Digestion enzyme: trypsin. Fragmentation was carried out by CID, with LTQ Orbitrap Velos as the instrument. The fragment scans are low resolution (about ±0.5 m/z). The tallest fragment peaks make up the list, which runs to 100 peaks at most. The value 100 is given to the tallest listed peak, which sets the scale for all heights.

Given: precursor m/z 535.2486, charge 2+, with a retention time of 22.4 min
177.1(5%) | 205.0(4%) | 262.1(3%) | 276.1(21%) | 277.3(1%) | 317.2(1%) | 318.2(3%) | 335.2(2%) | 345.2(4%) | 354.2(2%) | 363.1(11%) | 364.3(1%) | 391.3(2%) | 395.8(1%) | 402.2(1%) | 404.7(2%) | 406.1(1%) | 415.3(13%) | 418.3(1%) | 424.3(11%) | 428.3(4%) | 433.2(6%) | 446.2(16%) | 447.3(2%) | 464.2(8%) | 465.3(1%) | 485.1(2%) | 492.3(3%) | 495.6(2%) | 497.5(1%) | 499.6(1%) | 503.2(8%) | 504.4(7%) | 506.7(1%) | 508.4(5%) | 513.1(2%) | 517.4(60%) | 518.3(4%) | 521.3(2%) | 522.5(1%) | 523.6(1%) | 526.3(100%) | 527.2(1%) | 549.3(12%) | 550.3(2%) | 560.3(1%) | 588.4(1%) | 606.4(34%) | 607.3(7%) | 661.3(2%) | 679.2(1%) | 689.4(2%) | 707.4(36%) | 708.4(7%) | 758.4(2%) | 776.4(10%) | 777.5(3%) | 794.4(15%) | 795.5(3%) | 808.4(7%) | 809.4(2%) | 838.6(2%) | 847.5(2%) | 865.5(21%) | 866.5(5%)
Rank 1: GFGTTGGTDTR (confident)
Chemical formula: C43H68N14O18; Theoretical neutral mass: 1068.4836 Da; Precursor error: -0.9 ppm; Backbone bonds with an ion: 8 of 10; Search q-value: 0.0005; Residues whose order the peaks leave open: G1-F2, T10-R11
Fragment matches: {"p-H2O++": 526.3, "y_7+": 707.4, "y_6+": 606.4, "y_2+": 276.1, "y_9+": 865.5, "b_5-H2O+": 446.2, "b_9+": 794.4, "y_5+": 549.3, "y_9-H2O++": 424.3, "b_4+": 363.1, "b_9-H2O+": 776.4, "b_5+": 464.2, "b_6-H2O+": 503.2, "y_8+": 808.4, "y_7+ M+1": 708.4, "y_6+ M+1": 607.3, "y_9+ M+1": 866.5, "a_2+": 177.1, "b_4-H2O+": 345.2, "b_2+": 205.0, "b_9+ M+1": 795.5, "b_9-H2O+ M+1": 777.5, "b_3+": 262.1, "y_4+": 492.3, "b_5-H2O+ M+1": 447.3, "y_3+": 391.3, "b_8-H2O+": 661.3, "y_8+ M+1": 809.4, "b_4+ M+1": 364.3, "b_5+ M+1": 465.3}